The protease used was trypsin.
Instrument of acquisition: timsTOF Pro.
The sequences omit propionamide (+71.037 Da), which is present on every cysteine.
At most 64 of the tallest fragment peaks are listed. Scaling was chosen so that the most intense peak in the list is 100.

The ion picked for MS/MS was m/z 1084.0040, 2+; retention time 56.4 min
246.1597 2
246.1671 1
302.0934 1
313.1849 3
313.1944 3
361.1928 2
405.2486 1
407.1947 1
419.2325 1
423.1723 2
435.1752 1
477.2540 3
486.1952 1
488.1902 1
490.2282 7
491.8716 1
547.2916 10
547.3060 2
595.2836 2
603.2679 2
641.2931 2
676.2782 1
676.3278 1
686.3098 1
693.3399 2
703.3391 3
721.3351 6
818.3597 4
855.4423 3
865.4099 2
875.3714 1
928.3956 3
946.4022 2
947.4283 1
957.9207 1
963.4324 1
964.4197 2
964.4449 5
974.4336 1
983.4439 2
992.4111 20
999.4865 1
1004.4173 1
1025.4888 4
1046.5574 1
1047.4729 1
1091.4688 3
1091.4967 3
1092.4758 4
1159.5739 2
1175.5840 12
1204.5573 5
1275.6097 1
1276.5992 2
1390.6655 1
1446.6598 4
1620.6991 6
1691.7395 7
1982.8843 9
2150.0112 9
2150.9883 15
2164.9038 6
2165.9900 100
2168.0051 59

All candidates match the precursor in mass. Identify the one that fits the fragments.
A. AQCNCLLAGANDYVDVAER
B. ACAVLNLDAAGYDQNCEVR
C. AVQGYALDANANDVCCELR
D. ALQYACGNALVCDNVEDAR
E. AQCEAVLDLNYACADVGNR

Candidate D.

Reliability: high, 99%
Peak assignments:
y2: 246.1597
y4: 490.2282
y6: 703.3391
y7: 818.3597
y8: 992.4111
y9: 1091.4688
y10: 1204.5573
y11: 1275.6097
y13: 1446.6598
y14: 1620.6991
y15: 1691.7395
y17: 1982.8843
b3: 313.1849
b5: 547.2916
b6: 721.3351
b9: 963.4324
b11: 1175.5840
y6-NH3: 686.3098
y17-NH3^2: 983.4439
b8-NH3: 875.3714
b9-NH3: 946.4022
a6: 693.3399
y9 M+1: 1092.4758